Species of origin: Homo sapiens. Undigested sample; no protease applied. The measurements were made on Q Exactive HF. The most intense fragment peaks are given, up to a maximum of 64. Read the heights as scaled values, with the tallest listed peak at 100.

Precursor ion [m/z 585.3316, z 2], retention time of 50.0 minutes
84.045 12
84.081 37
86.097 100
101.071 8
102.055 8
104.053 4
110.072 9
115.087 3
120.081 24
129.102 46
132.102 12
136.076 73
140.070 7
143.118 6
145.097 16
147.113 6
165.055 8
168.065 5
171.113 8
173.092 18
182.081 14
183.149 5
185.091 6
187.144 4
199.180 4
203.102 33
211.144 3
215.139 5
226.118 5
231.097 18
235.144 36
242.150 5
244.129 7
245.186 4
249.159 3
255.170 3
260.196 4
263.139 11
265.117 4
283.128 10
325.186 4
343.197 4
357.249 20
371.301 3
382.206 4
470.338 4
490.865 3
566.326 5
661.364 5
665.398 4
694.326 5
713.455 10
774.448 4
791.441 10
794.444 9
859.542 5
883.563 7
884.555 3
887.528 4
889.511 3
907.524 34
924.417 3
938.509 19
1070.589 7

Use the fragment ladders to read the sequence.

The precursor sits at m/z 585.3316 with charge 2+, so the neutral mass is 1168.649 Da.

y ions, from the C-terminus, starting at water plus a proton (19.018):
y1 182.081: +163.063 = Y
y2 283.128: +101.047 = T
y(n) 665.398: +382.270 = a gap (residues unknown)
y(n) 794.444: +129.046 = E
y(n) 907.524: +113.080 = L/I
y(n) 1070.589: +163.065 = Y
End of the y ladder to MH+: 99.07 = V

The b-ion series, read from the N-terminus, with a start of 1.007 (one proton):
b2 263.139: +262.132 = tentatively V + Y, order unknown
b(n) 661.364: +398.225 = a gap (residues unknown)
b(n) 774.448: +113.084 = L/I
b(n) 887.528: +113.080 = L/I
Final b -> MH+ less water: 264.12 = tentatively T + Y, order unknown

Between the cleavages of b 661.364 and y 665.398, by the precursor mass: 156.10 = R

The matched peptide reads VYLERLLTY and has a calculated mass of 1168.649 Da. Telling L from I takes more than these masses.

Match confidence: high
Annotated peaks:
84.045	imm. E-H2O
86.097	imm. L/I
102.055	imm. E
136.076	imm. Y
182.081	y_1
187.144	LT-CO internal
215.139	LT internal
235.144	a_2
263.139	b_2
265.117	y_2-H2O
283.128	y_2
661.364	b_5
665.398	y_5
774.448	b_6
794.444	y_6
859.542	a_7
887.528	b_7
889.511	y_7-H2O
907.524	y_7
1070.589	y_8